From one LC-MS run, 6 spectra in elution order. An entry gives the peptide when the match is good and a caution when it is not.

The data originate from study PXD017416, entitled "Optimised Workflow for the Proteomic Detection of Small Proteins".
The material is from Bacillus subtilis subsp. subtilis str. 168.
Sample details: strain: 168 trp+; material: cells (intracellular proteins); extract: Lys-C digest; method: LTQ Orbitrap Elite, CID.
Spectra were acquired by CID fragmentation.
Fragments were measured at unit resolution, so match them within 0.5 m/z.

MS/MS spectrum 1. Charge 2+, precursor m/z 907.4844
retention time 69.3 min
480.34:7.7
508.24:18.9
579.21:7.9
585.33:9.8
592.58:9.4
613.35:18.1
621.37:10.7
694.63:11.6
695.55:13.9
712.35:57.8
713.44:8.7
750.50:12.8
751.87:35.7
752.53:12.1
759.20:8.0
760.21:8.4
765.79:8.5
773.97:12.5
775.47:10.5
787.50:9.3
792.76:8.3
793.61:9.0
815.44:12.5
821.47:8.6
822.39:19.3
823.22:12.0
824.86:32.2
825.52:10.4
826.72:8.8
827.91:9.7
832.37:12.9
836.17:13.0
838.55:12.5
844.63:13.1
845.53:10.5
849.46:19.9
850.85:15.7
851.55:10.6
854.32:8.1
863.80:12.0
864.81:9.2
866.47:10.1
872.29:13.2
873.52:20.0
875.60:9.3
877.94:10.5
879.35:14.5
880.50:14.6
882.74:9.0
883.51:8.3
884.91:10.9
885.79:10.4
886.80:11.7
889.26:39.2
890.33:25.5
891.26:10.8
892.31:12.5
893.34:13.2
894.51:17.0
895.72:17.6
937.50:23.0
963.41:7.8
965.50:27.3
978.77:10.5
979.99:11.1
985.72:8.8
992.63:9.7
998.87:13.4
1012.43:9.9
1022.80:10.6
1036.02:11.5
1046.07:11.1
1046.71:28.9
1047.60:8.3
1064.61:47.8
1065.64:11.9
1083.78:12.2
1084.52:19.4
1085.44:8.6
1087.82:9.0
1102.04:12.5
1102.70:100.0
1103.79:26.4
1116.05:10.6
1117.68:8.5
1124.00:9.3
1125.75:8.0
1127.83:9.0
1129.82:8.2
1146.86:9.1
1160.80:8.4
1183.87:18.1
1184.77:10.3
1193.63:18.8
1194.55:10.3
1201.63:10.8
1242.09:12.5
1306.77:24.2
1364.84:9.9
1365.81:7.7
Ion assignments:
| m/z | ion |
|---|---|
| 585.33 | a5 |
| 613.35 | b5 |
| 621.37 | y5 |
| 712.35 | b6 |
| 713.44 | b6 M+1 |
| 750.50 | y6 |
| 849.46 | y7 |
| 866.47 | b8 |
| 965.50 | b9 |
| 1064.61 | b10 |
| 1065.64 | b10 M+1 |
| 1102.70 | y10 |
| 1103.79 | y10 M+1 |
| 1193.63 | b11 |
| 1194.55 | b11 M+1 |
| 1201.63 | y11 |
Match: [+57.0215]-ALLEEVPGVVEVEQVF 0.25 or ALLE[+57.0215]EVPGVVEVEQVF 0.10 or none of these 0.65
The fragments leave the site open.

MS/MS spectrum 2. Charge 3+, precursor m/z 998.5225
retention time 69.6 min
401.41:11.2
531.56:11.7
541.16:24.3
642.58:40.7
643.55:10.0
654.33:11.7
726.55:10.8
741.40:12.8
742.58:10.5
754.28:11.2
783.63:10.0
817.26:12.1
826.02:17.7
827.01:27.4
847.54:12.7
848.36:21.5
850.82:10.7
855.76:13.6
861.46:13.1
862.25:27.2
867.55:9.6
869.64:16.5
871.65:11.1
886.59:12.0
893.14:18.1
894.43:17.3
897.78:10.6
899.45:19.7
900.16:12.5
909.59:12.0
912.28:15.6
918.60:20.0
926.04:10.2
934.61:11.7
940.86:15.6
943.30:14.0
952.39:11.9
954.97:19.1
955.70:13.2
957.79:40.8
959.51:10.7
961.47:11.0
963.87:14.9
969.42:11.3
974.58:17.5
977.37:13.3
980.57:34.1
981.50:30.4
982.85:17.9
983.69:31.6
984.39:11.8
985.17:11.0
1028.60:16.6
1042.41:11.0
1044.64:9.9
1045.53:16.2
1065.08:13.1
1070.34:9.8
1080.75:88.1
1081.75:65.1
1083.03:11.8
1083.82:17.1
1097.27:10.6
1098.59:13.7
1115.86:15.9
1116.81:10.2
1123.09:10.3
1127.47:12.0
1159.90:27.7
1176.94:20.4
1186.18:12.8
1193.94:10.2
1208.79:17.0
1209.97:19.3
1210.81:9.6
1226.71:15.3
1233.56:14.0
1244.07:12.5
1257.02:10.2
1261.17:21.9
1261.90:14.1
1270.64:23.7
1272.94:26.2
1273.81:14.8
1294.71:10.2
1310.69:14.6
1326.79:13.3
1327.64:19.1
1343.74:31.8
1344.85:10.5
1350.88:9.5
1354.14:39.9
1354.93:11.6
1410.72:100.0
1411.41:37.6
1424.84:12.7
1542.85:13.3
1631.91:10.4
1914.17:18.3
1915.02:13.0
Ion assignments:
| m/z | ion |
|---|---|
| 401.41 | y3 |
| 642.58 | y5 |
| 643.55 | y5 M+1 |
| 855.76 | y7 |
| 893.14 | b17++ |
| 957.79 | b9 |
| 983.69 | y17++ |
| 1028.60 | b10 |
| 1070.34 | b20++ |
| 1159.90 | b11 |
| 1176.94 | b22++ |
| 1209.97 | y10 |
| 1210.81 | y10 M+1 |
| 1233.56 | b23++ |
| 1270.64 | y23++ |
| 1272.94 | b12 |
| 1273.81 | b12 M+1 |
| 1326.79 | y24++ or b13-NH3 |
| 1343.74 | b13 |
| 1344.85 | b13 M+1 |
| 1354.14 | b25++ |
| 1410.72 | b26++ |
| 1542.85 | b15 |
Match: NNILSQ[+0.9840]ASQAMLAQANQQPQ[+0.9840]NVLQLLR 0.20 or NNILSQ[+0.9840]ASQAMLAQANQ[+0.9840]QPQNVLQLLR 0.15 or NNILSQ[+0.9840]ASQAMLAQAN[+0.9840]QQPQNVLQLLR 0.10 or N[+0.9840]NILSQASQAMLAQANQQPQ[+0.9840]NVLQLLR 0.10 or none of these 0.45
The fragments leave the site open.

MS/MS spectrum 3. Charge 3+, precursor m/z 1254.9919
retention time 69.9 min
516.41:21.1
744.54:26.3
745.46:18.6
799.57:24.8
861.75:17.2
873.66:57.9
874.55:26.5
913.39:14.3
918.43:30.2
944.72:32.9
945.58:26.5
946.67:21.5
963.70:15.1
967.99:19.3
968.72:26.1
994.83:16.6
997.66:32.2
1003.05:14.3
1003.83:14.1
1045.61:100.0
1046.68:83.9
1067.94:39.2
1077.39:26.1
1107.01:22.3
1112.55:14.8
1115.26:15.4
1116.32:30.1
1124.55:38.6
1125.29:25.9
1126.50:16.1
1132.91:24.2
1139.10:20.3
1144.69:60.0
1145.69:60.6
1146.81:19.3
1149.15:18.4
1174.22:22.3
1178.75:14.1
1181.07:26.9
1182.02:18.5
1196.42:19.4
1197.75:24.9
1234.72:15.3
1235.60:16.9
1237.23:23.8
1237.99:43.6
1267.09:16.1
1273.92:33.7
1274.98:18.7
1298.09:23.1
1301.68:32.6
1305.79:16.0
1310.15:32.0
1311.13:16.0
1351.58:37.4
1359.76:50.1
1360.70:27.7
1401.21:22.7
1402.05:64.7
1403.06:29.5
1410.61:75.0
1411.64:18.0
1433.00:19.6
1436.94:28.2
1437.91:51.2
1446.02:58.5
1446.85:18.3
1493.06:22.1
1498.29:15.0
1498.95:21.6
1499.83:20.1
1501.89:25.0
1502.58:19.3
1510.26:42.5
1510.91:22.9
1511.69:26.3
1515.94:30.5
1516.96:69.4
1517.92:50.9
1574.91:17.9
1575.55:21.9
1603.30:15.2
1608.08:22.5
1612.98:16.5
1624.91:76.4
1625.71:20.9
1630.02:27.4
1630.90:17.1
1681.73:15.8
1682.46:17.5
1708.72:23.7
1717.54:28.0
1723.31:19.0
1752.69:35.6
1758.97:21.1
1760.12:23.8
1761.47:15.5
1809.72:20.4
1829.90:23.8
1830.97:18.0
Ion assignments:
| m/z | ion |
|---|---|
| 516.41 | y5 or a6 |
| 744.54 | y7 |
| 799.57 | b8 |
| 861.75 | b17++ |
| 873.66 | y8 |
| 874.55 | y8 M+1 |
| 918.43 | b18++ |
| 944.72 | y9 |
| 967.99 | b19++ |
| 997.66 | b10 |
| 1045.61 | y10 |
| 1046.68 | y10 M+1 |
| 1067.94 | b21++ |
| 1115.26 | b22-H2O++ |
| 1124.55 | b22++ |
| 1144.69 | y11 |
| 1273.92 | y12 |
| 1274.98 | y12 M+1 |
| 1310.15 | b25++ |
| 1359.76 | b26++ |
| 1410.61 | b27++ |
| 1436.94 | b28-H2O++ |
| 1446.02 | b28++ |
| 1498.95 | y14-H2O |
| 1499.83 | y14-H2O M+1 |
| 1510.26 | b29++ |
| 1516.96 | y14 |
| 1517.92 | y14 M+1 |
| 1574.91 | b30++ |
| 1612.98 | y15-NH3 |
| 1630.02 | y15 |
| 1630.90 | y15 M+1 |
| 1681.73 | b32++ |
| 1752.69 | b34++ |
| 1758.97 | y16 |
| 1760.12 | y16 M+1 |
Match: LNGGAMRVPTPNVSLVDLVAELNQ[+0.9840]EVTAEEVNAALK 0.40 or LNGGAMRVPTPNVSLVDLVAELN[+0.9840]QEVTAEEVNAALK 0.35 or LNGGAMRVPTPN[+0.9840]VSLVDLVAELNQEVTAEEVNAALK 0.10 or LN[+0.9840]GGAMRVPTPNVSLVDLVAELNQEVTAEEVNAALK 0.10
The fragments leave the site open.
From protein: Glyceraldehyde-3-phosphate dehydrogenase 1 (gapA, P09124); Location: 227-262

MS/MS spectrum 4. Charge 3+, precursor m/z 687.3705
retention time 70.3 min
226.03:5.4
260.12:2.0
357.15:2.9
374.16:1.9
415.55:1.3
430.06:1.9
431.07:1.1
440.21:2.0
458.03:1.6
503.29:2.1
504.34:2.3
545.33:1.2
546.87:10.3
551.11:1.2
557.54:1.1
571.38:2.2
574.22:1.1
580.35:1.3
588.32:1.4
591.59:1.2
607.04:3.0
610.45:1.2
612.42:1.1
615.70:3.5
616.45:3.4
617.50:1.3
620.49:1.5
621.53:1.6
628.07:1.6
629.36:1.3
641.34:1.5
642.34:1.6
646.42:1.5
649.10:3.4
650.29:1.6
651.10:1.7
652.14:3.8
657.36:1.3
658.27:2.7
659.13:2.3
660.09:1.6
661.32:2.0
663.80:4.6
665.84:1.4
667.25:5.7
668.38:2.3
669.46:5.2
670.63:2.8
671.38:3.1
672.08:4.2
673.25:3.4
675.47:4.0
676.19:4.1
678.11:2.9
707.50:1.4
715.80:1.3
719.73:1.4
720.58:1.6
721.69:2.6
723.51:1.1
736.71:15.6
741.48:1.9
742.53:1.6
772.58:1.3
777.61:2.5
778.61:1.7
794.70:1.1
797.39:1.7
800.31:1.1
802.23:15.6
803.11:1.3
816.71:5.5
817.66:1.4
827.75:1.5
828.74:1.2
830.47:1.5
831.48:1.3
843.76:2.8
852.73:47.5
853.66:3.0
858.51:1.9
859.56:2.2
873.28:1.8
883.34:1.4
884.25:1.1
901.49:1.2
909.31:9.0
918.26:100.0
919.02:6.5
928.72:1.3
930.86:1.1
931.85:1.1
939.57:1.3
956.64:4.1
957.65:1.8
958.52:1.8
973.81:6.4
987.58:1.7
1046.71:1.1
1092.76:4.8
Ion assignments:
| m/z | ion |
|---|---|
| 226.03 | b2 |
| 357.15 | b3 |
| 440.21 | b4-H2O |
| 736.71 | y13++ |
| 802.23 | y14++ |
| 852.73 | y15++ |
| 909.31 | y16-H2O++ or y16-NH3++ |
| 918.26 | y16++ |
Match: [+26.0157]-AQMTMIQAITDALRTELK 0.80 or none of these 0.20

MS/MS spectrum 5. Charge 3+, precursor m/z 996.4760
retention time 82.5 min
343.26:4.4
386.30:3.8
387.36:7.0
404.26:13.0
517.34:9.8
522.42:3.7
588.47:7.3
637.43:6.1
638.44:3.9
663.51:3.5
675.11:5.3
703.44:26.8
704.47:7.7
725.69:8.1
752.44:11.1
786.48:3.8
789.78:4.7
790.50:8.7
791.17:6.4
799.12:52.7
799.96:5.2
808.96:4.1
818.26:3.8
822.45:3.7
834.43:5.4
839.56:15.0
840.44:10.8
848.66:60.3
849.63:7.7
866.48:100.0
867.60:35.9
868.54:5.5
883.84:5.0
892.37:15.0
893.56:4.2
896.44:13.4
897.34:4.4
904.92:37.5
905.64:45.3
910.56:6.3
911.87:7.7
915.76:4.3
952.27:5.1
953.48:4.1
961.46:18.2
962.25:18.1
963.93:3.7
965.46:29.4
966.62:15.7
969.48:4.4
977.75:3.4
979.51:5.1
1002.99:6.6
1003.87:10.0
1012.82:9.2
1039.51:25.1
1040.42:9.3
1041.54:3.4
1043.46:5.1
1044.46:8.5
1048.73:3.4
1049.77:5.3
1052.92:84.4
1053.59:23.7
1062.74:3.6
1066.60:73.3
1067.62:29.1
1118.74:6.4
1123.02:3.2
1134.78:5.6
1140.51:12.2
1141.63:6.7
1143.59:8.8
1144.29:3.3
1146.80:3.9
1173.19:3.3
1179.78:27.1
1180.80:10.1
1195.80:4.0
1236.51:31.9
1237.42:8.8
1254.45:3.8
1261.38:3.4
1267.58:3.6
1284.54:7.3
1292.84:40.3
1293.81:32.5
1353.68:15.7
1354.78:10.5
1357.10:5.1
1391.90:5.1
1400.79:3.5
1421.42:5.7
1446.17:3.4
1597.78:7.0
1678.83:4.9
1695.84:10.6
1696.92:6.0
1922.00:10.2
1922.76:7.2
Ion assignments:
| m/z | ion |
|---|---|
| 386.30 | y3-H2O |
| 387.36 | y3-NH3 |
| 404.26 | y3 |
| 517.34 | y4 |
| 522.42 | b4 |
| 588.47 | y5 |
| 637.43 | b5 |
| 703.44 | y6 |
| 704.47 | y6 M+1 |
| 752.44 | b6 |
| 799.12 | b14++ |
| 808.96 | y14-H2O++ |
| 818.26 | y14++ |
| 822.45 | b7-NH3 |
| 839.56 | b15-H2O++ or b7 |
| 848.66 | b15++ |
| 866.48 | y7 |
| 892.37 | b8-H2O |
| 893.56 | b8-H2O M+1 |
| 904.92 | b16++ |
| 910.56 | b8 |
| 961.46 | b17++ |
| 965.46 | y8 |
| 966.62 | y8 M+1 |
| 1039.51 | b9 |
| 1040.42 | b9 M+1 |
| 1052.92 | b19-H2O++ |
| 1066.60 | y9 |
| 1067.62 | y9 M+1 |
| 1118.74 | y20++ |
| 1140.51 | b10 |
| 1141.63 | b10 M+1 |
| 1179.78 | y10 |
| 1180.80 | y10 M+1 |
| 1236.51 | b22++ or b11-H2O |
| 1254.45 | b11 |
| 1292.84 | y11 or b23++ |
| 1353.68 | b12 |
| 1354.78 | b12 M+1 |
| 1391.90 | y12 |
| 1421.42 | b25++ |
| 1695.84 | b15 |
| 1696.92 | b15 M+1 |
| 1922.00 | b17 |
Match: [+26.0157]-FNFSDDSAETNVNEVLITVYDALQEK 0.85 or none of these 0.15
Monoisotopic mass: 2986.4084 Da; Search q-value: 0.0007; From protein: UPF0297 protein YrzL (yrzL, Q7WY61); Location: 10-35

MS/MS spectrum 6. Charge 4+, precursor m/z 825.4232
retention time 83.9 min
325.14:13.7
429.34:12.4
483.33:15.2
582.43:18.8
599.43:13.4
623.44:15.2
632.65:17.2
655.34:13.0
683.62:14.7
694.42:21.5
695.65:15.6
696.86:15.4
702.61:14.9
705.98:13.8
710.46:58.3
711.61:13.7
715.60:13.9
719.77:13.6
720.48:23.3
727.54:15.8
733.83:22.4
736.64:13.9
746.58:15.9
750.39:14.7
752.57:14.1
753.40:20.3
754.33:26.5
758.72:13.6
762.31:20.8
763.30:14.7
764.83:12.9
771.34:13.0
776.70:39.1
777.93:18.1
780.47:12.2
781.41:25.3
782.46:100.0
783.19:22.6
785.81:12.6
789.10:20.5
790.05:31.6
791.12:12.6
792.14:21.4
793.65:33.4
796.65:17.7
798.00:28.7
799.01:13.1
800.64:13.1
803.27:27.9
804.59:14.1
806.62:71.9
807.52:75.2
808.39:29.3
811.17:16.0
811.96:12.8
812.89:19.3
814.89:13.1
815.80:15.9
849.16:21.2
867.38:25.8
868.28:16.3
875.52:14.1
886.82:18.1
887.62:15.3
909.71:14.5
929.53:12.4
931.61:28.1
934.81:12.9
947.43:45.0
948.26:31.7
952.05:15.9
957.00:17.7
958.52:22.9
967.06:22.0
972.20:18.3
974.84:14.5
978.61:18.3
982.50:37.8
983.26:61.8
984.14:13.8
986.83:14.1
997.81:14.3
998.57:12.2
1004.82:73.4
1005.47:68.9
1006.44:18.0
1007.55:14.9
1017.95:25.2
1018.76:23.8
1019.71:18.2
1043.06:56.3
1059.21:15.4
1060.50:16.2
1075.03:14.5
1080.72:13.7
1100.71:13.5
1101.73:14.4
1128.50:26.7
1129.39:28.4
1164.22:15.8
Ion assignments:
| m/z | ion |
|---|---|
| 754.33 | b7 |
| 793.65 | y14++ |
| 947.43 | y16++ |
| 958.52 | y8 |
| 982.50 | y17++ |
| 1004.82 | y27+++ |
Match: ATNPEQLFAAGYAAC[+57.0215]FDSALQLVARTERVK at M+1 0.60 or ATNPEQLFAAGYAAC[+57.0215]FDSALQ[+0.9840]LVARTERVK 0.20 or none of these 0.20
The extra dalton could be deamidation or an isotope peak.